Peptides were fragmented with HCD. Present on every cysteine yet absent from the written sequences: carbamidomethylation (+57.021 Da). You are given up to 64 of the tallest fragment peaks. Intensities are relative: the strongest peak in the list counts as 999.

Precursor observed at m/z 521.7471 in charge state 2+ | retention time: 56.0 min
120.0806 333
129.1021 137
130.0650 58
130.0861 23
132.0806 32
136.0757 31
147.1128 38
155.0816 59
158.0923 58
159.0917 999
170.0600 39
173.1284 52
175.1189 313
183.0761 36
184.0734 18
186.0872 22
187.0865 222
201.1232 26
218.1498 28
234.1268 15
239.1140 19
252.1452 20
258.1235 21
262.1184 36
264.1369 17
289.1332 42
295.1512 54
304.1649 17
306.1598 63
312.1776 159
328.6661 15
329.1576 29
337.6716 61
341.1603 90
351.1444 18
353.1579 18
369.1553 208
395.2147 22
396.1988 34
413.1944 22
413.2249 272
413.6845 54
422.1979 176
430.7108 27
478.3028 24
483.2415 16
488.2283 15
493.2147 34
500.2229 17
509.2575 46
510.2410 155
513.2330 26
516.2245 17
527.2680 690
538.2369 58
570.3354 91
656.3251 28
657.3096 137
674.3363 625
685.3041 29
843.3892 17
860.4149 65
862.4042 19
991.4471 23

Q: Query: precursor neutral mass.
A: 1041.480 Da [(m/z − 1.00728) × 2].

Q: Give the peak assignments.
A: 120.0806: imm(F) | 155.0816: a(2) | 158.0923: y(1)-NH3 | 159.0917: imm(W) | 175.1189: y(1) | 183.0761: b(2) | 239.1140: int. TH | 258.1235: int. AW | 262.1184: int. FN | 264.1369: y(4)++ | 295.1512: y(2)-NH3 | 312.1776: y(2) | 328.6661: y(5)-H2O++ | 329.1576: y(5)-NH3++ | 337.6716: y(5)++ | 341.1603: a(3) | 351.1444: b(3)-H2O | 353.1579: int. NTH | 369.1553: b(3) | 395.2147: y(3)-H2O | 396.1988: y(3)-NH3 | 413.2249: y(3) | 422.1979: y(6)-NH3++ | 430.7108: y(6)++ | 488.2283: a(4) | 500.2229: int. FNTH | 509.2575: y(4)-H2O | 510.2410: y(4)-NH3 | 513.2330: precursor-NH3++ | 516.2245: b(4) | 527.2680: y(4) | 656.3251: y(5)-H2O | 657.3096: y(5)-NH3 | 674.3363: y(5) | 843.3892: y(6)-NH3 | 860.4149: y(6)

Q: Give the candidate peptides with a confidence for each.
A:
1) (pyro)-QAWFNTHR | 99%

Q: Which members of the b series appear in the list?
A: b2, b3 and b4.

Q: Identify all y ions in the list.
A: y1, y2, y3, y4, y5 and y6.

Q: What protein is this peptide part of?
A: PAT complex subunit CCDC47 (CCDC47, Q96A33), residues 165 to 172.